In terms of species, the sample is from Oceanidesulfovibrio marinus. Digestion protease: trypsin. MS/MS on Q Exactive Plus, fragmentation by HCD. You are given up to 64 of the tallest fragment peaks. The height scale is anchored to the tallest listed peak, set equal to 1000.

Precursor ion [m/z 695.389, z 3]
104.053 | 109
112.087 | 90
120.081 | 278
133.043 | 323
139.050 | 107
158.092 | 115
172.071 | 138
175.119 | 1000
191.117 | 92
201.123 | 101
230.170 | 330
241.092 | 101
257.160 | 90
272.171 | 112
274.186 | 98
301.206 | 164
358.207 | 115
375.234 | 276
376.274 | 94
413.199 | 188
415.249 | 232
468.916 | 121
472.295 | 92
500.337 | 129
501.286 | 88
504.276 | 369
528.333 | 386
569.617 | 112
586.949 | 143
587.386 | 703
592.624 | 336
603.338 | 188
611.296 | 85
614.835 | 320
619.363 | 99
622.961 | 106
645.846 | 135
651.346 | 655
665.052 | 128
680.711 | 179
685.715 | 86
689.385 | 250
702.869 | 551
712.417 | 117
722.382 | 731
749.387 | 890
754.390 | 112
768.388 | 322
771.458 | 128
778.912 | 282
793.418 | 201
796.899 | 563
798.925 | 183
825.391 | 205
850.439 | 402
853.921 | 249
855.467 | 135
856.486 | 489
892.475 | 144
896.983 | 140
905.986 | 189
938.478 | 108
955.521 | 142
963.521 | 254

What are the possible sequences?
[TMT6plex]-ANIPSLSC[Carbamidomethyl]RPGDVLTVR [high, 99%]

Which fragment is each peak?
{"y1 +R": 175.119, "y2 +V": 274.186, "y3 +T": 375.234, "y5 +VL": 587.386, "y8 +PGD": 856.486, "y14(2+)": 778.912, "y16(2+) +NI": 892.475, "b1 +[TMT6plex]-A": 301.206, "b2 +N": 415.249, "b3 +I": 528.333, "b5 +PS": 712.417, "b9(2+)": 614.835, "b12(2+) +PGD": 749.387, "b13(2+) +V": 798.925, "b14(2+) +L": 855.467, "b15(2+) +T": 905.986, "b16(2+) +V": 955.521, "y1-NH3": 158.092, "y2-NH3": 257.160, "y3-NH3": 358.207, "b15-H2O(2+)": 896.983, "a3": 500.337, "parent-H2O(3+)": 689.385, "internal-SL": 201.123, "imm. R-NH3": 112.087, "imm. C(cam)": 133.043, "intact tag": 230.170}

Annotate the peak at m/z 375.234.
Peak m/z 375.234 -> y3: the last 3 residues (TVR), charge 1+.